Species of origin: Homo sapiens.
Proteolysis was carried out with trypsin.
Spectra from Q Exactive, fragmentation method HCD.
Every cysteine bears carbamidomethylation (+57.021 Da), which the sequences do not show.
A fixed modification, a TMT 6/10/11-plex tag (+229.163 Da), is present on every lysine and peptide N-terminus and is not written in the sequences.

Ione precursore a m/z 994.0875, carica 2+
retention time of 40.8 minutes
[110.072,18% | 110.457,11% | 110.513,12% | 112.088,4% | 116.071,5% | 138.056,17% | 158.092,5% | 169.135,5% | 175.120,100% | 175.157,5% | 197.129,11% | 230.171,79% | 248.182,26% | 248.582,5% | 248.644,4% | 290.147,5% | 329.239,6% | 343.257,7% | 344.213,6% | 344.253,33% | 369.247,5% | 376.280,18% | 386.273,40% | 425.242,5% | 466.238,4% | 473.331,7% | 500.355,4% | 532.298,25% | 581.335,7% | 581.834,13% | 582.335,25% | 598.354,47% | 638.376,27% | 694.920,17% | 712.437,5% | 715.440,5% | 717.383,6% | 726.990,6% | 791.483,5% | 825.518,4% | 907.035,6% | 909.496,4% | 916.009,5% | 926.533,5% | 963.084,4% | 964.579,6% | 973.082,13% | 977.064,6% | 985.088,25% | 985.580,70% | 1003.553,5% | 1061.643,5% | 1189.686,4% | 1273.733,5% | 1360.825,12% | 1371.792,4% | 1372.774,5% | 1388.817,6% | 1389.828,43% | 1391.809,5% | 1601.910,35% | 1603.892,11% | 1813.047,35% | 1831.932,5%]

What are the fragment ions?
y1 175.120
y2 290.147
y6 712.437
y7 825.518
y9 1061.643
y12 1389.828
y14 1601.910
b1 386.273
b3 598.354
b6 926.533
b7²⁺ 532.298
b8²⁺ 581.834
b9²⁺ 638.376
b10 1388.817
b10²⁺ 694.920
b14 1813.047
b14²⁺ 907.035
y1-NH3 158.092
b6-NH3 909.496
b10-NH3 1371.792
a10 1360.825
prec-H2O²⁺ 985.088
prec-NH3²⁺ 985.580
internal-PV-CO 169.135
internal-PV 197.129
internal-PVLD 425.242
immonium H 110.072
immonium R-NH3 112.088
tag ion 230.171

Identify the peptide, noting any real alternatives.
{"RPDSLQHVLLPVLDR": "99%"}

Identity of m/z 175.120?
It is y1 at m/z 175.120: the last residue (R), charge 1+.

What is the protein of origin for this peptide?
Complement factor D (CFD, P00746), residues 162 to 176.

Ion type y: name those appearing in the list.
y1, y2, y6, y7, y9, y12 and y14.